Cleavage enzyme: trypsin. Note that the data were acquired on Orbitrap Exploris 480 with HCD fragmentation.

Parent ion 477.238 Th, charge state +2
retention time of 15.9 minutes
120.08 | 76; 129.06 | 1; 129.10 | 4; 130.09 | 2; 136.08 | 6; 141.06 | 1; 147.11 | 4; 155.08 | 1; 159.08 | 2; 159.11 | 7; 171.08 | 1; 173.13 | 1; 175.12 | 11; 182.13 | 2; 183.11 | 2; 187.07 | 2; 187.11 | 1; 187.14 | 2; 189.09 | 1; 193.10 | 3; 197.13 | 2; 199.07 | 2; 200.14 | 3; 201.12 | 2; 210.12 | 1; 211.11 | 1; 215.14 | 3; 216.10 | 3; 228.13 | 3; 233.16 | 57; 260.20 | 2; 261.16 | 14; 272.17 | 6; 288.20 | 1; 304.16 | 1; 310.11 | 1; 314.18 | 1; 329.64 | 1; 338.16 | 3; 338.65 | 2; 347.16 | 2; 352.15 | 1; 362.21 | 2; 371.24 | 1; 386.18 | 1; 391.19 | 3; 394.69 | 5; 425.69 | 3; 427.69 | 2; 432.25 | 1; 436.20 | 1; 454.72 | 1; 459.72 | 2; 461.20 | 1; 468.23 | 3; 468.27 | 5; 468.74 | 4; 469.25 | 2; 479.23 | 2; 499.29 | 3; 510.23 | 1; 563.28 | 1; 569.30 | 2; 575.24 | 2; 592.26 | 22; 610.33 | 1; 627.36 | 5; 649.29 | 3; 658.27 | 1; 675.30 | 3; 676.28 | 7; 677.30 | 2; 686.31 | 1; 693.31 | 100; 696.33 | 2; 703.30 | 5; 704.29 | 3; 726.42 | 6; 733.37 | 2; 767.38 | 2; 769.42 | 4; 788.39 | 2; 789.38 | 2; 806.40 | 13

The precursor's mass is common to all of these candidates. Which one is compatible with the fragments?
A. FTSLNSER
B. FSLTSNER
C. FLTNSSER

(C)

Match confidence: firm, 99%
Assigned peaks: 120.08 is immonium F, 175.12 is y1, 187.14 is int. LT-CO, 197.13 is int. LT-H2O, 215.14 is int. LT, 216.10 is int. TN, 233.16 is a2, 261.16 is b2, 304.16 is y2, 338.16 is y6-H2O 2+, 347.16 is y6 2+, 362.21 is b3, 391.19 is y3, 394.69 is y7-H2O 2+, 461.20 is y4-NH3, 468.23 is precursor-H2O 2+, 563.28 is b5, 575.24 is y5-NH3, 592.26 is y5, 675.30 is y6-H2O, 676.28 is y6-NH3, 693.31 is y6, 788.39 is y7-H2O, 806.40 is y7